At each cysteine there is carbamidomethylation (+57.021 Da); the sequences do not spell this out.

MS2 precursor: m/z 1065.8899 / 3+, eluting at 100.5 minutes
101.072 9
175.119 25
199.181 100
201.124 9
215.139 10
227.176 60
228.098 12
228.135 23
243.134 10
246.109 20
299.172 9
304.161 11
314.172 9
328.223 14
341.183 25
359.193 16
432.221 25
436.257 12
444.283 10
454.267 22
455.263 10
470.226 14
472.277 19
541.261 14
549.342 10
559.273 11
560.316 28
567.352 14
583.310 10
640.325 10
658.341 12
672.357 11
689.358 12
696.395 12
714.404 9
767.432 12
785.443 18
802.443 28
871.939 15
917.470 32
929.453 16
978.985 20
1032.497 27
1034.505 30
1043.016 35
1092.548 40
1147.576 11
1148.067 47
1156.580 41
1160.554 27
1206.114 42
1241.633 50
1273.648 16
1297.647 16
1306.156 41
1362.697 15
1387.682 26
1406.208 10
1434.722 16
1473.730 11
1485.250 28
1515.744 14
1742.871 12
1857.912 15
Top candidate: LLTGSLEAVQVQVDNLQNLQDDLEKQER [99%]
Mods: none
Elemental formula: C135H227N39O50
Theoretical neutral mass: 3194.6419 Da
Error: +1.9 ppm
Explained intensity: 90%
Cleavages seen: 25 of 27
From protein: Nesprin-1 (SYNE1, Q8NF91)
Taxon: Homo sapiens
Order not fixed by the main ion series: N15-L16
Assigned peaks:
101.072	imm Q
175.119	y1
199.181	a2
201.124	int(SL)
215.139	int(LT)
227.176	b2
228.098	int(TGS-H2O)
228.135	int(VQ)
243.134	int(LE)
246.109	int(TGS)
299.172	int(AVQ)
304.161	y2
314.172	int(LEA)
328.223	b3
359.193	int(LTGS)
432.221	y3
444.283	a5
454.267	b5-H2O
455.263	int(VQVQ)
472.277	b5
560.316	y4
567.352	b6-H2O
689.358	y5
696.395	b7-H2O
714.404	b7
767.432	b8-H2O
785.443	b8
802.443	y6
871.939	y14(2+)
917.470	y7
929.453	y15(2+)
978.985	y16(2+)
1032.497	y8
1034.505	y17-NH3(2+)
1043.016	y17(2+)
1092.548	y18(2+)
1147.576	y19-H2O(2+)
1148.067	y19-NH3(2+)
1156.580	y19(2+)
1160.554	y9
1206.114	y20(2+)
1241.633	y21(2+)
1273.648	y10
1297.647	y22-NH3(2+)
1306.156	y22(2+)
1362.697	y23(2+)
1387.682	y11
1406.208	y24(2+)
1434.722	y25(2+)
1485.250	y26(2+)
1515.744	y12
1742.871	y14
1857.912	y15

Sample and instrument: Material from Homo sapiens was analysed. Recorded for this sample: material: kidney tissue; method: LC-MS/MS, Q Exactive HF. enzyme=trypsin. The experiment used HCD for fragmentation.